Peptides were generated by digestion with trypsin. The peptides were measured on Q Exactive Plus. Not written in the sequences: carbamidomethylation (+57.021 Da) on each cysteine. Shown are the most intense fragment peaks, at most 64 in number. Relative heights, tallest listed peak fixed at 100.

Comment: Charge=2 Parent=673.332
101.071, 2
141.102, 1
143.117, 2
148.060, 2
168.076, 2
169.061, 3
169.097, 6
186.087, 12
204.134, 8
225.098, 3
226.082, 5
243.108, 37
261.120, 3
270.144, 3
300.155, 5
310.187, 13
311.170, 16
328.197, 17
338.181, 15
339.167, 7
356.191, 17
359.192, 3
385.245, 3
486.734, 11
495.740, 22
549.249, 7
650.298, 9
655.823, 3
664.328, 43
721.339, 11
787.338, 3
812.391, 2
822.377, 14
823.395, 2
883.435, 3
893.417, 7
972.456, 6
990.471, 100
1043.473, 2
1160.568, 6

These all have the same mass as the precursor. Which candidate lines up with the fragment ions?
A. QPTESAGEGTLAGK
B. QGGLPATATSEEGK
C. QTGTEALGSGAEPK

B, sequence QGGLPATATSEEGK. Matched b and y ions per candidate: 2 for A, 12 for B and 0 for C.

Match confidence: 99%
Fragment annotation:
- 101.071: a1
- 141.102: internal PA-CO
- 168.076: b2-H2O
- 169.061: b2-NH3
- 169.097: internal PA
- 186.087: b2
- 204.134: y2
- 225.098: b3-H2O
- 226.082: b3-NH3
- 243.108: b3
- 270.144: internal PAT
- 328.197: a4
- 338.181: b4-H2O
- 339.167: b4-NH3
- 356.191: b4
- 486.734: y10-H2O(2+)
- 495.740: y10(2+)
- 549.249: y5
- 650.298: y6
- 664.328: prec-H2O(2+)
- 721.339: y7
- 822.377: y8
- 893.417: y9
- 972.456: y10-H2O
- 990.471: y10
- 1160.568: y12